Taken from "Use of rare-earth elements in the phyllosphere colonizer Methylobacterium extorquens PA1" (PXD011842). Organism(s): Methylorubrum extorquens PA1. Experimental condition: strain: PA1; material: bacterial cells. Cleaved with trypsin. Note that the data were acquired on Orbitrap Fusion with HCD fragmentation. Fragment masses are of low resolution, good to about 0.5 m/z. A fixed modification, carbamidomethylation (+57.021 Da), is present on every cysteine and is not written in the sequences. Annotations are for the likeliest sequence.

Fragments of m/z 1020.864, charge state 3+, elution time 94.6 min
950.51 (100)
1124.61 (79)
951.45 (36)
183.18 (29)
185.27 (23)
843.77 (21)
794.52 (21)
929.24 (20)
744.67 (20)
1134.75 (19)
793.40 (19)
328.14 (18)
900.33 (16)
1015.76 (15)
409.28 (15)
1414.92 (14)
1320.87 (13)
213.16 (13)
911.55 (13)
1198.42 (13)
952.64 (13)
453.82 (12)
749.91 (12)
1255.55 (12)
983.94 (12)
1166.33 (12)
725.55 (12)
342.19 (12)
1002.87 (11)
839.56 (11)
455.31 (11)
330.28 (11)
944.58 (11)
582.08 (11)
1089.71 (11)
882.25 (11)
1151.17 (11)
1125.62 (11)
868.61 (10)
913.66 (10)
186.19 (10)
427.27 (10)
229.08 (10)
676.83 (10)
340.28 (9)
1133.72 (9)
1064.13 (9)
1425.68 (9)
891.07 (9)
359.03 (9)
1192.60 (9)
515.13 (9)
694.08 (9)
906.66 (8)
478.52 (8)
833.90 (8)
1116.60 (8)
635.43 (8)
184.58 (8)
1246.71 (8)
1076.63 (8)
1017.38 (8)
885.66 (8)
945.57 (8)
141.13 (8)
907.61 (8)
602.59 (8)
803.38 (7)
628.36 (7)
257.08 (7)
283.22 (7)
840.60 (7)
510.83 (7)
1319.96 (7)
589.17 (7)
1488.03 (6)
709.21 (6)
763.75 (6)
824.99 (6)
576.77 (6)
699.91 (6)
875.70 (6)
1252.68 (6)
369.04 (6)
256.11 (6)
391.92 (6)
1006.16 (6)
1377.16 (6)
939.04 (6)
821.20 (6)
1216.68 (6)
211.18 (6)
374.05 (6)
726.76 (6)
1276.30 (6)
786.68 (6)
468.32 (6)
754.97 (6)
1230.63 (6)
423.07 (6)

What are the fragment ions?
[(359.03, "y3"), (515.13, "y5"), (628.36, "y6"), (725.55, "y7"), (839.56, "y8"), (1488.03, "y14"), (744.67, "y14^2"), (749.91, "y21^3"), (1255.55, "y23^2"), (1319.96, "y24^2"), (950.51, "y26^3"), (213.16, "b2"), (911.55, "b8"), (342.19, "y3-NH3"), (185.27, "a2"), (840.60, "y8+i")]

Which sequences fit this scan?
IVPIEDM(+15.99)PFLEDGTHADIVLNPLGVPSR - 0.98